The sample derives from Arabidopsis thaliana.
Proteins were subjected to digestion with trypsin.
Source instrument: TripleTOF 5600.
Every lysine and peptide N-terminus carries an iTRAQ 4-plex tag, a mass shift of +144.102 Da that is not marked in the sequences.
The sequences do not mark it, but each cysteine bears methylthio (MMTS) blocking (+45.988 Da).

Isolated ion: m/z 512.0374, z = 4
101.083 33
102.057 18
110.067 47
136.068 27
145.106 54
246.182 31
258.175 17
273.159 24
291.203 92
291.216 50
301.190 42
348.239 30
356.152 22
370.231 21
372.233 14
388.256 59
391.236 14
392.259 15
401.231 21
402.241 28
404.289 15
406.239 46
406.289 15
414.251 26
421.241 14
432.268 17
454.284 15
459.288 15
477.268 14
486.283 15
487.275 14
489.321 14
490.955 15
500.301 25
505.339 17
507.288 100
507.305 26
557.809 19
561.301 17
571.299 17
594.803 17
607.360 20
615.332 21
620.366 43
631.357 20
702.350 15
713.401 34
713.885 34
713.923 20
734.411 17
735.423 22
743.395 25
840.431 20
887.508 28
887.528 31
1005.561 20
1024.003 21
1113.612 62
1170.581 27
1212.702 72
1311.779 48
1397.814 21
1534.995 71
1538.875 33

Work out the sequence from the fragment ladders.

In neutral form, the 4+ precursor at m/z 512.0374 has a mass of 2044.120 Da.

y-ion ladder, read starting at the C-terminus, from H2O plus a proton (19.018):
y1 291.216: +272.198 = K(+144.10)
y2 406.239: +115.023 = D
y3 507.288: +101.049 = T
y4 620.366: +113.078 = L/I
y5 734.411: +114.045 = N
Remainder from the last y ion to MH+: 1310.72 = unidentified residues

The b series goes from the N-terminus, and its starting value is a proton (1.007):
b2 372.233: +371.226 = a gap that fits A + R, or L/I + N, or Q + V, after taking off the terminal +144.10 (order open)
b3 486.283: +114.050 = N
b4 615.332: +129.049 = E
b5 887.528: +272.196 = K(+144.10)
b7 1113.612: +226.084 = a gap that fits E + P (order open)
b ion 1538.875: +425.263 = unidentified residues
What is left from the last b ion to MH+ less water: 488.24 = unidentified residues

b 1113.612 plus y 734.411 differs from the neutral mass plus two protons by 198.11 = a gap that fits P + T (order open)

Result: [371.226 Da]NEK[226.084 Da][198.11 Da]NLTDK, incomplete where a mass is shown. Leu and Ile weigh the same, so both are written L.

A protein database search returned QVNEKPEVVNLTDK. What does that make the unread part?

- (+144.10)-QV: calculated 371.229, observed 371.226
- PE: calculated 226.095, observed 226.084
- VV: calculated 198.137, observed 198.11
The peptide's calculated mass is 2044.153 Da.

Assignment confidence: highly likely
Peak labels:
* 291.22 = y1
* 372.23 = b2
* 406.24 = y2
* 486.28 = b3
* 507.29 = y3
* 615.33 = b4
* 620.37 = y4
* 713.40 = b10++
* 734.41 = y5
* 887.53 = b5
* 1113.61 = b7
* 1212.70 = b8
* 1538.88 = b11